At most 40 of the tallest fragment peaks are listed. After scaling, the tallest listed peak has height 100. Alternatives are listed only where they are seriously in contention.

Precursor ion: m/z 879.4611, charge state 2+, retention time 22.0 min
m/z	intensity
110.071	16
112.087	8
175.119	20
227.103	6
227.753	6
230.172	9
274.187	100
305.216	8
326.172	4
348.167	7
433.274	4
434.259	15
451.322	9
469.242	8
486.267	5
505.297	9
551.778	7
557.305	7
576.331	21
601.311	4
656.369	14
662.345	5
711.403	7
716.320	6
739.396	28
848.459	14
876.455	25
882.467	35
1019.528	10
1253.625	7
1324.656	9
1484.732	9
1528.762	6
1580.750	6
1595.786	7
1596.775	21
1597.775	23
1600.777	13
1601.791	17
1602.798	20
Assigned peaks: 110.071 H immonium, 112.087 R-NH3 immonium, 175.119 y1, 227.103 int. PE, 274.187 y2, 305.216 tag ion, 326.172 int. PEV, 434.259 b1, 469.242 y4-NH3, 486.267 y4, 505.297 b2, 551.778 b7++, 557.305 y5, 576.331 b3, 601.311 b8++, 656.369 y6, 711.403 a4, 739.396 b4, 848.459 a5, 876.455 b5, 882.467 y8, 1019.528 y9, 1253.625 y11, 1324.656 y12, 1484.732 b11
ID: (tmtpro)-EAAYHPEVAPDVR (confidence 99%)
Modified residues: a TMTpro tag on the N-terminus
Formula: C72[13C]7H121N19[15N]2O24
Source protein: Talin-1 (TLN1, Q9Y490)
Residues: 2221-2233
Organism: Homo sapiens
Precursor neutral mass: 1756.908 Da

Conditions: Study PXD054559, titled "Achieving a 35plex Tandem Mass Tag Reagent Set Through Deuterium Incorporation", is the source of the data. Sampled organism(s): Homo sapiens. Sample conditions: material: cells. Protease: trypsin. Ion dissociation was performed by HCD.